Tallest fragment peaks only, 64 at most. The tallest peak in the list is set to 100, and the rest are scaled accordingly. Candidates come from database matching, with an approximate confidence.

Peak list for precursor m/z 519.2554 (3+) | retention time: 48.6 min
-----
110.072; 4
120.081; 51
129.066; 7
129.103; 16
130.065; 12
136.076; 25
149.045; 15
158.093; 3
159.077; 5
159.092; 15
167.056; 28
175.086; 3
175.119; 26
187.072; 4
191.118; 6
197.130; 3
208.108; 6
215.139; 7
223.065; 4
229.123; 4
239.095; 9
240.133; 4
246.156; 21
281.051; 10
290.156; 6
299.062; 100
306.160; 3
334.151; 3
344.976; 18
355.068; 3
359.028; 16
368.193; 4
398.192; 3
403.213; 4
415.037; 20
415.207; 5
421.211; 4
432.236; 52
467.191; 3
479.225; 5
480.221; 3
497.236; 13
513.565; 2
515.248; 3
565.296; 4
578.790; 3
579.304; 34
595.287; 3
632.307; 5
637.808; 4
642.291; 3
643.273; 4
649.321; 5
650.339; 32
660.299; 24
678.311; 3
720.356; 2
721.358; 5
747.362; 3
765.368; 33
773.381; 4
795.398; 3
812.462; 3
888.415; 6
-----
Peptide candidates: {"EQKEYLDAFWAR": "99%"}
Modifications: none
Molecular formula: C72H102N18O21
Mass error: -1.5 ppm
Explained intensity: 51%
Backbone bonds with an ion: 8 of 11
Ions assigned: immonium F at 120.08, immonium Y at 136.08, y1-17 at 158.09, DA-28 internal at 159.08, immonium W at 159.09, y1 at 175.12, DA internal at 187.07, y3-17(2+) at 208.11, y2 at 246.16, y4(2+) at 290.16, b3-18 at 368.19, y3-17 at 415.21, KEY internal at 421.21, y3 at 432.24, b4-18 at 497.24, b4 at 515.25, y4 at 579.30, y5 at 650.34, b5-18 at 660.30, b5 at 678.31, y6-18 at 747.36, y6 at 765.37, b6-18 at 773.38, b7-18 at 888.42

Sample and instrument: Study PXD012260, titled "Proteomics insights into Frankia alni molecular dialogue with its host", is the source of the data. The origin of the sample is Frankia alni ACN14a. Conditions of this sample: strain: ACN14a. Protease used: trypsin. Instrument = Q Exactive.